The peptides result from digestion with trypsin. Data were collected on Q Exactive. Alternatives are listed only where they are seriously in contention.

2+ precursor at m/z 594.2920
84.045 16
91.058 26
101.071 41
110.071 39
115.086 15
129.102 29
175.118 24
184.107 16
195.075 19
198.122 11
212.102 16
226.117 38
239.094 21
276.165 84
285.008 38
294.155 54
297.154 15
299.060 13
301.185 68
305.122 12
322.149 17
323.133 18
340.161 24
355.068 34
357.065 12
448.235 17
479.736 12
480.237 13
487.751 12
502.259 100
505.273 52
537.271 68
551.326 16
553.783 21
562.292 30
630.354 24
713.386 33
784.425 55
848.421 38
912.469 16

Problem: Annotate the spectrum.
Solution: 175.118: y1, 276.165: y2, 502.259: y4, 630.354: y5, 848.421: y7, 537.271: y9++, 212.102: b2, 340.161: b3, 713.386: y6-CH4SO, 784.425: y7-CH4SO, 479.736: y8-H2O++, 480.237: y8-NH3++, 505.273: y9-CH4SO++, 195.075: b2-NH3, 322.149: b3-H2O, 323.133: b3-NH3, 184.107: a2, 562.292: precursor-CH4SO++, 297.154: int(PQA), 84.045: imm(E-H2O), 101.071: imm(Q)

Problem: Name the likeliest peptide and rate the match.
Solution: NPQAM[Oxidation]KPETR 99%

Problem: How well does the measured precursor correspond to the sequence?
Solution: That is an error of -5.9 ppm, since the calculated m/z is 594.2955.

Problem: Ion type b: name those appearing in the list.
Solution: b2 and b3.

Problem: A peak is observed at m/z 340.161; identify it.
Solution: m/z 340.161 = b3; the first 3 residues (NPQ), charge 1+.